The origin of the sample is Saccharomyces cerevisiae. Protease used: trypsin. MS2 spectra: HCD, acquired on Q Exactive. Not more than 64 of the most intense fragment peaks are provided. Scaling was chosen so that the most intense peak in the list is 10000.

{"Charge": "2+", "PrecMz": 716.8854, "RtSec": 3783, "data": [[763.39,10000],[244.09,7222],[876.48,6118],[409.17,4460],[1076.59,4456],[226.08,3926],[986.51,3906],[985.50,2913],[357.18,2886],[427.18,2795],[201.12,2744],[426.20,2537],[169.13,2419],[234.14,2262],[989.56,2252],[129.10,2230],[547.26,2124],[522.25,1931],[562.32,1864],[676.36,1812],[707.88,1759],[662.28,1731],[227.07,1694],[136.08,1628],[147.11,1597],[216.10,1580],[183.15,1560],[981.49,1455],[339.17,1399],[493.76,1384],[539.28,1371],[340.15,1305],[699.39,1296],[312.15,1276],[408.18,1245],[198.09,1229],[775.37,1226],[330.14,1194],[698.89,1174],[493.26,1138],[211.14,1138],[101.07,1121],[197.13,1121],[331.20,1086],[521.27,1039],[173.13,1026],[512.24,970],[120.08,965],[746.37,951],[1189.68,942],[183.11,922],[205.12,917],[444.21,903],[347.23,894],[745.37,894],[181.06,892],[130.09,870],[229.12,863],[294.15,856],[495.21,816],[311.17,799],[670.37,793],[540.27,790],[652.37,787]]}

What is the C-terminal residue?
Lysine [K].

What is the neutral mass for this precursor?
The expression (m/z − 1.00728) × 2 evaluates to 1431.756 Da.

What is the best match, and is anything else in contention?
QDISLISNGGTLSK
Posterior probability: 99%

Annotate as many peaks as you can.
101.07 a1 | 129.10 y1-18 | 130.09 y1-17 | 147.11 y1 | 173.13 internal IS-28 | 183.11 internal IS-18 | 201.12 internal IS | 216.10 a2 | 226.08 b2-18 | 227.07 b2-17 | 229.12 internal DI | 234.14 y2 | 244.09 b2 | 330.14 internal NGGT | 339.17 b3-18 | 340.15 b3-17 | 347.23 y3 | 357.18 b3 | 426.20 b4-18 | 427.18 b4-17 | 444.21 b4 | 539.28 b5-18 | 562.32 y6 | 652.37 b6-18 | 676.36 y7 | 707.88 precursor-18^2+ | 746.37 y8-17 | 763.39 y8 | 876.48 y9 | 989.56 y10 | 1076.59 y11 | 1189.68 y12

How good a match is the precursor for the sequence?
The error is -0.5 ppm relative to the theoretical m/z of 716.8857.

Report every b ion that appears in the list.
b2, b3 and b4.

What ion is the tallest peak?
The m/z 763.39 peak is y8, meaning the last 8 residues (SNGGTLSK), charge 1+.